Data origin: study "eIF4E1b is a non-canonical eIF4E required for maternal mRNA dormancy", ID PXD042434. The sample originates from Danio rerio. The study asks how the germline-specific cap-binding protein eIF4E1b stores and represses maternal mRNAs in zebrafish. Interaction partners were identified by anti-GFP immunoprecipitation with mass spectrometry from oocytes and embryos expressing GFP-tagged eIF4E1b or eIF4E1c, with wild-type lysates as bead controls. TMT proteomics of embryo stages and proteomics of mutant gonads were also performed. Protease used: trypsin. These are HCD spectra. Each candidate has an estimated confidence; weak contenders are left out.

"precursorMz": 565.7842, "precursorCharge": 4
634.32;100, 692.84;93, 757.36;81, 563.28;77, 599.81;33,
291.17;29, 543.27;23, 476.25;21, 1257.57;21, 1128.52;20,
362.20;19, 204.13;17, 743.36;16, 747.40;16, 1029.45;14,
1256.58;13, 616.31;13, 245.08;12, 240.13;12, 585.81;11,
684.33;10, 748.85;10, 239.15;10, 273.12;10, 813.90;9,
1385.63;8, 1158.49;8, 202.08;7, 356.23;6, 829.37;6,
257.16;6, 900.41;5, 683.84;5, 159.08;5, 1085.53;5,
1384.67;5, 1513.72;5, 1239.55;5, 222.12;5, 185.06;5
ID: KQVEAERDELADELASNASGK
How sure: high, 99%
Molecular formula: C92H154N28O38; Monoisotopic mass: 2259.0979 Da; Precursor mass error: +4.3 ppm; Bond coverage: 12 of 20; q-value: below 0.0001; Protein match: Myosin-11a isoform X1 (myh11a, A0A8M9QFE6); Species: Danio rerio; Observed mass: 2259.108 Da
Assignments: 204.13 [y2 +GK] | 291.17 [y3 +S] | 362.20 [y4 +A] | 476.25 [y5 +N] | 563.28 [y6 +S] | 634.32 [y7 +A] | 747.40 [y8 +L] | 257.16 [b2 +KQ] | 356.23 [b3 +V] | 1085.53 [b9] | 543.27 [b9²⁺] | 599.81 [b10²⁺ +L] | 1384.67 [b12 +AD] | 692.84 [b12²⁺] | 1513.72 [b13 +E] | 757.36 [b13²⁺] | 813.90 [b14²⁺ +L] | 616.31 [y7-H2O] | 239.15 [b2-H2O] | 240.13 [b2-NH3] | 683.84 [b12-H2O²⁺] | 684.33 [b12-NH3²⁺] | 748.85 [b13-NH3²⁺] | 159.08 [internal AS] | 202.08 [internal SN] | 245.08 [internal DE] | 273.12 [internal ASN]